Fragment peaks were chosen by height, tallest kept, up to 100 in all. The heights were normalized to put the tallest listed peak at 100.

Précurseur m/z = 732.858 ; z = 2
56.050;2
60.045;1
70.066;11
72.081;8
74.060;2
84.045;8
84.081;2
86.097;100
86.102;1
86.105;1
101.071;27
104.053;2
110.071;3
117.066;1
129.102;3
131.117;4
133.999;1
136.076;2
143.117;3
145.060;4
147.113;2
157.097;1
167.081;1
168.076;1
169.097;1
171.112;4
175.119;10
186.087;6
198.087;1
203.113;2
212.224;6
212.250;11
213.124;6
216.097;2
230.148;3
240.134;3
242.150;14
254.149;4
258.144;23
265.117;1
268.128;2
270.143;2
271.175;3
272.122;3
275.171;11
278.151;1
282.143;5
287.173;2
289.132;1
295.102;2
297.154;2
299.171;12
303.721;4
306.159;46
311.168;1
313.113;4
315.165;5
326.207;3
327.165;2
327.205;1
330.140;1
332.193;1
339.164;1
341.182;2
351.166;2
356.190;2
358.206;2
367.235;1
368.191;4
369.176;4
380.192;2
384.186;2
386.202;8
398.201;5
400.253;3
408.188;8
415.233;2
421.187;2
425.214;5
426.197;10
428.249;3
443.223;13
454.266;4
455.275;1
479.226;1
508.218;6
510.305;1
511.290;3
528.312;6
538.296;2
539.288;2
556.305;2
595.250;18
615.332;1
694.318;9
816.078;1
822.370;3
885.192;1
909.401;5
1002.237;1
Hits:
* SGLQGISQVSSDMR | 0.99
Modifications: none
Theoretical neutral mass: 1463.7038 Da
Share of listed intensity explained: 71%
Backbone bonds with an ion: 12 of 13
Organism: Fructobacillus tropaeoli
Measured neutral mass: 1463.701 Da
Ions assigned:
175.119: y1
306.159: y2
421.187: y3
508.218: y4
595.250: y5
694.318: y6
822.370: y7
909.401: y8
145.060: b2
258.144: b3
386.202: b4
443.223: b5
556.305: b6
289.132: y2-NH3
240.134: b3-H2O
368.191: b4-H2O
369.176: b4-NH3
425.214: b5-H2O
426.197: b5-NH3
538.296: b6-H2O
539.288: b6-NH3
60.045: a1
117.066: a2
230.148: a3
358.206: a4
528.312: a6
143.117: GL-CO internal
171.112: GL internal
186.087: QG internal
198.087: SQ-H2O internal
216.097: SQ internal
242.150: LQ internal
297.154: SQV-H2O internal
299.171: GLQ internal
315.165: SQV internal
356.190: GLQG internal
428.249: ISQV internal
72.081: imm(V)
84.045: imm(Q-NH3)
86.097: imm(L/I)
101.071: imm(Q)
104.053: imm(M)

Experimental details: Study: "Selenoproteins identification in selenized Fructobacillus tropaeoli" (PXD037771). The sample is from Fructobacillus tropaeoli. Sample details: strain: CRL 2034; material: cell-free extract; medium: MRSf; time: 24 h growth; extract: size-exclusion chromatography selenium peak fraction, trypsin digest. The peptides result from digestion with trypsin. MS instrument: Q Exactive HF | fragmentation: HCD.